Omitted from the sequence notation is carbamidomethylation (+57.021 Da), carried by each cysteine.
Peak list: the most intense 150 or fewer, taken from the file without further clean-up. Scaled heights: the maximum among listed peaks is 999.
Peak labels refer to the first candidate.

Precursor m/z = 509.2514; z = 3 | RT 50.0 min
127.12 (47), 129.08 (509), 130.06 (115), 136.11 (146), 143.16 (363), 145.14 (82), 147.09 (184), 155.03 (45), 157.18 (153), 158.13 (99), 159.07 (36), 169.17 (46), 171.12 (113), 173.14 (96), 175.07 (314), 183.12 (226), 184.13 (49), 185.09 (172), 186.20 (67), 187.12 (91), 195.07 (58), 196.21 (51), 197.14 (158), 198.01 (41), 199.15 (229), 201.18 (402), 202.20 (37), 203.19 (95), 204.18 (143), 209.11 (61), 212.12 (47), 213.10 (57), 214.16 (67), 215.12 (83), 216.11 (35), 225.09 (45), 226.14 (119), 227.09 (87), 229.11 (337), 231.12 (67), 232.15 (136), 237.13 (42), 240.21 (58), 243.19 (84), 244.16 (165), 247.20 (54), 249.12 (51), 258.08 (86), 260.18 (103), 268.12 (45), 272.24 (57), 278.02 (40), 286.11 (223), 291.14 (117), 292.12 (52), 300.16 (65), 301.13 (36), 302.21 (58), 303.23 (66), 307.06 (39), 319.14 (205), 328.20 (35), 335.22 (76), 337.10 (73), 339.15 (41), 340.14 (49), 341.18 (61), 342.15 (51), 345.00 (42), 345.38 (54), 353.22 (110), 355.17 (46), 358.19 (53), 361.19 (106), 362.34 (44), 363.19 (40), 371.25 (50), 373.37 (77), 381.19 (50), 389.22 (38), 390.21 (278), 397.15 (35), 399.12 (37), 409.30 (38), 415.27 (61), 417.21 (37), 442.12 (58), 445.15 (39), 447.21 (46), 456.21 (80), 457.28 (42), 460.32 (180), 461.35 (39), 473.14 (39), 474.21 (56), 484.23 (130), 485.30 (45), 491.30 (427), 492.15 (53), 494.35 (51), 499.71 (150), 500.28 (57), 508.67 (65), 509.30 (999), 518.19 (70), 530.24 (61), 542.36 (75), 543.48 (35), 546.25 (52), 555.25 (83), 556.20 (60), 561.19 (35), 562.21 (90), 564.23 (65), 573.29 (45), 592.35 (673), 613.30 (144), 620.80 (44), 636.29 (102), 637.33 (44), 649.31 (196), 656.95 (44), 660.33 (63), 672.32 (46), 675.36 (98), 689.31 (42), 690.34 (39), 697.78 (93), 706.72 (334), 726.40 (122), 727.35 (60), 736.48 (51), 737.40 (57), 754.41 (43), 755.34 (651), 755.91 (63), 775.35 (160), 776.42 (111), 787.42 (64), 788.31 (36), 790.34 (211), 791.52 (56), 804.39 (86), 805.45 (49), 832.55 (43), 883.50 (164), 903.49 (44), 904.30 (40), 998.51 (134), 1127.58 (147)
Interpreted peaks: y1 175.07; y2 232.15; y3 319.14; y4 390.21; y5 491.30; y6 592.35; y7 755.34; y8 883.50; y9 998.51; y9++ 499.71; y10 1127.58; y10++ 564.23; y11++ 620.80; y12++ 649.31; y13++ 706.72; b2 229.11; b3 286.11; b4 399.12; b9++ 518.19; y2-H2O 214.16; y2-NH3 215.12; y5-NH3 474.21; b3-H2O 268.12; b4-H2O 381.19; a2 201.18; imm(Y) 136.11; y5 isotope 492.15
Interpretation: LDGIEDKYTTASGR
Assignment confidence: 99%
Elemental formula: C64H104N18O25 | Theoretical neutral mass: 1524.7420 Da | Precursor mass error: -6.3 ppm | Bond coverage: 13 of 13 | From protein: Aminopeptidase N (AB1Y20_008908, A0AB34K2L6) | Taxon: Prymnesium parvum | Residues the ladder does not order: none

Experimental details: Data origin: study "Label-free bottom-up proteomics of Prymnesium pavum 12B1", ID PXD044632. Sample species: Prymnesium parvum. Sample conditions: strain: 12B1; material: lyophilized cell pellet; extract: tryptic peptides (urea/SDS lysate). Digested with trypsin. These are HCD spectra acquired on Orbitrap Fusion. Low-resolution MS/MS; allow 0.5 m/z on fragment masses.